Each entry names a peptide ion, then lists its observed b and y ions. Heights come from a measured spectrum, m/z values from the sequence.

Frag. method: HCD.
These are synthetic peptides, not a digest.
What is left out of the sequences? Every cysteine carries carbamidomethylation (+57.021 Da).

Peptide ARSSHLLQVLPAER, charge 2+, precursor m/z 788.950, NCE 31
175.119/999 "y1+"|228.146/181 "b2+"
315.178/110 "b3+"|402.210/97 "b4+"
447.251/221 "b8++"|472.251/590 "y4+"
496.785/232 "b9++"|539.268/44 "b5+"
553.327/48 "b10++"|585.336/223 "y5+"
588.348/53 "y10++"|637.372/49 "b12++"
652.353/51 "b6+"|675.380/63 "y12++"
684.404/105 "y6+"|701.894/61 "b13++"
765.437/195 "b7+"|812.462/182 "y7+"
893.495/64 "b8+"|925.547/376 "y8+"
992.564/152 "b9+"|1038.631/190 "y9+"
1105.648/559 "b10+"|1175.690/101 "y10+"
1262.722/100 "y11+"|1349.754/272 "y12+"
1402.780/439 "b13+"

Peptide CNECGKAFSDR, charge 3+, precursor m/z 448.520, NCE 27
175.119/434 "y1+"|262.627/130 "y4++"
275.081/243 "b2+"|362.193/45 "y6++"
377.178/667 "y3+"|390.704/459 "y7++"
404.123/207 "b3+"|410.657/56 "b7++"
470.719/877 "y8++"|524.246/792 "y4+"
535.240/902 "y9++"|592.262/999 "y10++"
595.283/941 "y5+"|780.400/112 "y7+"

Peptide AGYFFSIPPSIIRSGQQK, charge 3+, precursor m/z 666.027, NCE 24
129.066/3 "b2+"|147.113/4 "y1+"
292.129/163 "b3+"|439.198/89 "b4+"
557.322/18 "y10++"|586.266/64 "b5+"
605.849/999 "y11++"|662.391/176 "y12++"
673.298/22 "b6+"|705.907/508 "y13++"
779.441/585 "y14++"|786.382/23 "b7+"
852.975/209 "y15++"|934.507/8 "y16++"
963.018/3 "y17++"|1113.637/11 "y10+"
1210.690/20 "y11+"

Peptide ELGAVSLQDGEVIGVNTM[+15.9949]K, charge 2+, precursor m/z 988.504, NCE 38
147.113/267 "y1+"|243.134/434 "b2+"
294.148/512 "y2+"|300.155/971 "b3+"
371.193/752 "b4+"|395.196/520 "y3+"
509.239/827 "y4+"|665.329/999 "y6+"
778.413/295 "y7+"|877.481/131 "y8+"
1063.545/125 "y10+"|1178.572/238 "y11+"

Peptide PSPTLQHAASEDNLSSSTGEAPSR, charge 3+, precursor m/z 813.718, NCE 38
175.119/277 "y1+"|185.092/529 "b2+"
262.151/34 "y2+"|282.145/27 "b3+"
359.204/376 "y3+"|381.201/83 "b7++"
383.193/83 "b4+"|416.719/46 "b8++"
430.241/770 "y4+"|495.754/25 "b10++"
559.283/125 "y5+"|560.275/79 "b11++"
616.305/550 "y6+"|617.789/138 "b12++"
624.335/101 "b6+"|660.805/28 "y13++"
674.810/93 "b13++"|717.353/434 "y7+"
731.352/32 "b14++"|761.394/105 "b7+"
804.385/476 "y8+"|832.431/117 "b8+"
891.417/641 "y9+"|903.468/84 "b9+"
978.449/999 "y10+"|1091.533/149 "y11+"
1205.576/98 "y12+"|1234.570/68 "b12+"
1320.603/67 "y13+"|1348.613/73 "b13+"
1536.677/59 "y15+"|1607.714/58 "y16+"
1678.751/54 "y17+"

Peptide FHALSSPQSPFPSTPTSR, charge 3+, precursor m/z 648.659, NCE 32
175.119/100 "y1+"|230.629/19 "y4++"
285.135/127 "b2+"|356.172/85 "b3+"
373.196/161 "y7++"|434.719/26 "b8++"
460.251/148 "y4+"|469.256/82 "b4+"
478.235/35 "b9++"|495.256/38 "y9++"
538.772/33 "y10++"|556.288/26 "b5+"
561.299/78 "y5+"|643.320/299 "b6+"
648.331/761 "y6+"|648.822/999 "b12++"
740.373/23 "b7+"|745.384/928 "y7+"
868.431/25 "b8+"|892.452/106 "y8+"
955.463/78 "b9+"|989.505/317 "y9+"
1076.537/91 "y10+"

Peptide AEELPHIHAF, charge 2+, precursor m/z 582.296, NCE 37
166.086/734 "y1+"|201.087/999 "b2+"
237.123/70 "y2+"|330.130/351 "b3+"
361.193/90 "y6++"|374.182/455 "y3+"
487.266/148 "y4+"|624.325/95 "y5+"
721.378/376 "y6+"|790.409/43 "b7+"